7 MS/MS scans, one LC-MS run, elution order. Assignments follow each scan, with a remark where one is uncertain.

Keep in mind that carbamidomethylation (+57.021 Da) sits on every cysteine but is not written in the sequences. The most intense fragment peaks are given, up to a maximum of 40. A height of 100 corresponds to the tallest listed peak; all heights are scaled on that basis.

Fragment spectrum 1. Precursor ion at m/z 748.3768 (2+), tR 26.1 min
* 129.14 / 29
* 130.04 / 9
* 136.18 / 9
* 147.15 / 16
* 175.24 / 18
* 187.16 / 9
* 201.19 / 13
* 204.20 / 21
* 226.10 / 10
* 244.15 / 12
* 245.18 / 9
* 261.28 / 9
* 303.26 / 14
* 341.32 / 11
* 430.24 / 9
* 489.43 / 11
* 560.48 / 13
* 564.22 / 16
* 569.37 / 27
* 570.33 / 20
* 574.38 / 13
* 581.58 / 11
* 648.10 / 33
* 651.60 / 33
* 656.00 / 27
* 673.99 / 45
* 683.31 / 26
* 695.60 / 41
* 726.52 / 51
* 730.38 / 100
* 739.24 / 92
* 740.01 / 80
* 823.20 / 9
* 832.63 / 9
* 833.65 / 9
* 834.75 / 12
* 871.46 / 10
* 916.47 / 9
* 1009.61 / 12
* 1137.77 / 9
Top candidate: not identified

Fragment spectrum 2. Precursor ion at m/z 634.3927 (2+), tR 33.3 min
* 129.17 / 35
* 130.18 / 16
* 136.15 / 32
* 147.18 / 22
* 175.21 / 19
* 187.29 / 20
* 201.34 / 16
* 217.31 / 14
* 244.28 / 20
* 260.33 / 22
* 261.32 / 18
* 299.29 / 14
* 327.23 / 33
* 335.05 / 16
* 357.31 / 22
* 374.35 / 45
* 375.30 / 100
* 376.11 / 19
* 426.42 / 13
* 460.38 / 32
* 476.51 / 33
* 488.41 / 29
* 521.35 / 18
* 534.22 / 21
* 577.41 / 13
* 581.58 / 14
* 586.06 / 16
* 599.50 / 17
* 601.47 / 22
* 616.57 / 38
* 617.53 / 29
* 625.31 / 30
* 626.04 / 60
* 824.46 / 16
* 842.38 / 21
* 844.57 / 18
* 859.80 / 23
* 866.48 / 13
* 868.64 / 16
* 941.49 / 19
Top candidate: no reliable match

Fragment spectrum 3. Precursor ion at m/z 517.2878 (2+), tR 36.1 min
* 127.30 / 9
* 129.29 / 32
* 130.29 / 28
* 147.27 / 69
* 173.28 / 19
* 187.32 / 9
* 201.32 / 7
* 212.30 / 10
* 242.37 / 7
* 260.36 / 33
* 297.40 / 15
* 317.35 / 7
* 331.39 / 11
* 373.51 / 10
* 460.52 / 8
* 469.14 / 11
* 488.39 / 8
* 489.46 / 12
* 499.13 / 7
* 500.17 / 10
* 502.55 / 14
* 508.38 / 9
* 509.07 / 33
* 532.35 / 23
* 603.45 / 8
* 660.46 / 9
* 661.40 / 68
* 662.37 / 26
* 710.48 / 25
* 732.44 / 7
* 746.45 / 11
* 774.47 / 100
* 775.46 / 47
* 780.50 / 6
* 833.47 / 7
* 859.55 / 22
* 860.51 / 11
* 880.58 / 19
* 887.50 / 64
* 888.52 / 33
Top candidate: none found

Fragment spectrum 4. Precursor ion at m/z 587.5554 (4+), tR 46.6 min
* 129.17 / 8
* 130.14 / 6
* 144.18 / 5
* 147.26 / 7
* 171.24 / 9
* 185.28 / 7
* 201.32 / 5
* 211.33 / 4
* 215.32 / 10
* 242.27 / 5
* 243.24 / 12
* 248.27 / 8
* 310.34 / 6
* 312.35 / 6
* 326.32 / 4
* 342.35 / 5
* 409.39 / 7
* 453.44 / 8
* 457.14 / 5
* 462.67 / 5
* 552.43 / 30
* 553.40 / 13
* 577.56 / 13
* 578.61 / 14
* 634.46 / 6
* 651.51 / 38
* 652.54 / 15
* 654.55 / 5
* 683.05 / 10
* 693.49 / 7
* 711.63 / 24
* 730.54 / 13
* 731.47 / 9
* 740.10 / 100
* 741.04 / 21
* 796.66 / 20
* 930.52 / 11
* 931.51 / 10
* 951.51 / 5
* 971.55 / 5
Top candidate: unknown

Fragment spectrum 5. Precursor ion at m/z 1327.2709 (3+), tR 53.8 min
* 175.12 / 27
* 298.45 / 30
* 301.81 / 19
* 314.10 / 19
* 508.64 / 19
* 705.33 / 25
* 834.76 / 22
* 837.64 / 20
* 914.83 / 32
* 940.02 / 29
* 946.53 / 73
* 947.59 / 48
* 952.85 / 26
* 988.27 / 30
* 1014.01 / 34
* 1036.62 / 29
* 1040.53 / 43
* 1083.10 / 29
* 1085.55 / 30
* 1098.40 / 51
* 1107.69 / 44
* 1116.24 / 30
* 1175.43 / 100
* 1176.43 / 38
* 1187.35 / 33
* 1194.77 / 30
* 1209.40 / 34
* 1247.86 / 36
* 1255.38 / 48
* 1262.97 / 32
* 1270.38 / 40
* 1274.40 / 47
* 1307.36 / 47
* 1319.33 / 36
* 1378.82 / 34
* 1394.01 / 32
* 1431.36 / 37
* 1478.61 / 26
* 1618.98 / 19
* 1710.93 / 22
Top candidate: no reliable match

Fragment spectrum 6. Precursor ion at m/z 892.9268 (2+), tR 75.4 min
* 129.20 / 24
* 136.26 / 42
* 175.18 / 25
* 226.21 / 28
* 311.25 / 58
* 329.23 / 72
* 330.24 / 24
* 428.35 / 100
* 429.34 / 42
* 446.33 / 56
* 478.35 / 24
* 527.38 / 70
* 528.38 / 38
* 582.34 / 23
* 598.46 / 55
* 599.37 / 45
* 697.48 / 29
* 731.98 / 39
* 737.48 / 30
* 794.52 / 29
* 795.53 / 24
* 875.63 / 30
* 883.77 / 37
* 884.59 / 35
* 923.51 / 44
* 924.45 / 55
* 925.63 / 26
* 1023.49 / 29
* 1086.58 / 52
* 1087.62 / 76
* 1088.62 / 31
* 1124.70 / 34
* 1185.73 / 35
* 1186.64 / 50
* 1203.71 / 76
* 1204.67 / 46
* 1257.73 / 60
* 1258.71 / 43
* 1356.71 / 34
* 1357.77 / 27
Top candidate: YDFGVGSSNDIDLAVGR
Confidence: 35%
Lower-ranked matches: something unlisted (confidence 65%)
Peaks accounted for: 175.18 is y1; 1203.71 is y12; 582.34 is b5; 883.77 is precursor-H2O^2; 1204.67 is y12 13C

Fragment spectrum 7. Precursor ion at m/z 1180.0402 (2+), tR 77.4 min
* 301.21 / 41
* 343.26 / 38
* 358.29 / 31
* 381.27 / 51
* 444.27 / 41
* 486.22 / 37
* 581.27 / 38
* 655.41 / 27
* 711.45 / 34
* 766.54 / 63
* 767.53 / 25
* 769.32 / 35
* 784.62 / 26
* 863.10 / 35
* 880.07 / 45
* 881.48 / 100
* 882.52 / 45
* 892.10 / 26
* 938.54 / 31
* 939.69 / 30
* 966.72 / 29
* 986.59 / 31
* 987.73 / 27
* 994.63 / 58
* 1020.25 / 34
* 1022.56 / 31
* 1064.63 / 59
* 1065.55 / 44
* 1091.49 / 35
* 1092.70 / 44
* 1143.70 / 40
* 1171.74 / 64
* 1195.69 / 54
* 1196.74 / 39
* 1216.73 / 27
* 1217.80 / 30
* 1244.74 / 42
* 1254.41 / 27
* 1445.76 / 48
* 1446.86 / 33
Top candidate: not identified

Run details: Material from Arabidopsis thaliana was analysed. Affinity purification-mass spectrometry was used to identify proteins interacting with the Arabidopsis histone H3K4 methyltransferase SDG2 and the COMPASS-like subunit S2Lb. Immunoprecipitates from myc-SDG2 and S2Lb-GFP expressing seedlings were compared with wild-type seedling controls across biological replicates. The sample: material: seedlings; time: 10 days old. Digestion protease: trypsin. Data acquired on Orbitrap Fusion. Fragment masses are of low resolution, good to about 0.5 m/z.